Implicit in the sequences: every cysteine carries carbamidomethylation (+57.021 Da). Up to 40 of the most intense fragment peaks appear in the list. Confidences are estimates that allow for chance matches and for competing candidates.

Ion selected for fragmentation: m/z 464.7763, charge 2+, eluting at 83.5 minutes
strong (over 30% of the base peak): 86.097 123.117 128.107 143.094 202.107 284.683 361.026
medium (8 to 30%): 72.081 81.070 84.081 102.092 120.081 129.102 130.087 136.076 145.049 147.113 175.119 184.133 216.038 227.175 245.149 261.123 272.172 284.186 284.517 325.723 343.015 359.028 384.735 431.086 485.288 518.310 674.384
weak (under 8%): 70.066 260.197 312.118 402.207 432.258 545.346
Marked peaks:
m/z 175.12: y(1)
m/z 432.26: y(4)
m/z 545.35: y(5)
m/z 674.38: y(6)
m/z 128.11: a(1)
m/z 227.18: a(2)
m/z 72.08: imm(V)
m/z 86.10: imm(L/I)
Ranked matches: {"[+42.0106]-LVEIIGSR": 0.70}
Observed mass: 927.538 Da

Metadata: Organism: Mus musculus. Sample details: strain: C57BL/6; material: jejunum enterocytes. Enzymatic digestion was performed using trypsin. Precursors were fragmented using HCD.